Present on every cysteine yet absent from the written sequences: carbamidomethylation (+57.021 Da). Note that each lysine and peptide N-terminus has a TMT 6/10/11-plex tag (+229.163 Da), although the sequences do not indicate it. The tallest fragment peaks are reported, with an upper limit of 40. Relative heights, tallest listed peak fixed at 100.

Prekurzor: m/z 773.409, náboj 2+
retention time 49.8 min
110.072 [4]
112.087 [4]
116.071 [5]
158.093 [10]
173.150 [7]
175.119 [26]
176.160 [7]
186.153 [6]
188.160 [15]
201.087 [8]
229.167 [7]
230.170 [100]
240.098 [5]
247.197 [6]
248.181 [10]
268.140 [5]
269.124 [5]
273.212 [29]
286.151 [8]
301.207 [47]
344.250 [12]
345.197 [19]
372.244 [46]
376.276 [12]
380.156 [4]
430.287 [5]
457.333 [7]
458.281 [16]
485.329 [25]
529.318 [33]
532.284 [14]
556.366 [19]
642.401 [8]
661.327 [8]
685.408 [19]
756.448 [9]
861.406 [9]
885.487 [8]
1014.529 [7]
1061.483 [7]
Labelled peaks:
ion	m/z
immonium R-NH3	112.087
y1-NH3	158.093
y1	175.119
int AE	201.087
whole tag	230.170
a1	273.212
y2-NH3	286.151
b1	301.207
a2	344.250
b2	372.244
a3	457.333
b3	485.329
y4	532.284
b4	556.366
y5	661.327
b5	685.408
b6	756.448
y7	861.406
b7	885.487
b8	1014.529
y9	1061.483
First choice: AALAEAEETQQR, probability 99%
Elemental formula: C61[13C]4H109N18[15N]O24
Intensity explained: 70%
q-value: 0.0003
Source protein: Uncharacterized protein (EMIHUDRAFT_439544, R1FY51)
Precursor neutral mass: 1544.803 Da

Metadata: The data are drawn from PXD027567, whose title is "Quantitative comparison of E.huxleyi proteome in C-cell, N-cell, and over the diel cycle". Species sampled: Emiliania huxleyi. Protease: trypsin. Setup: Q Exactive HF, HCD.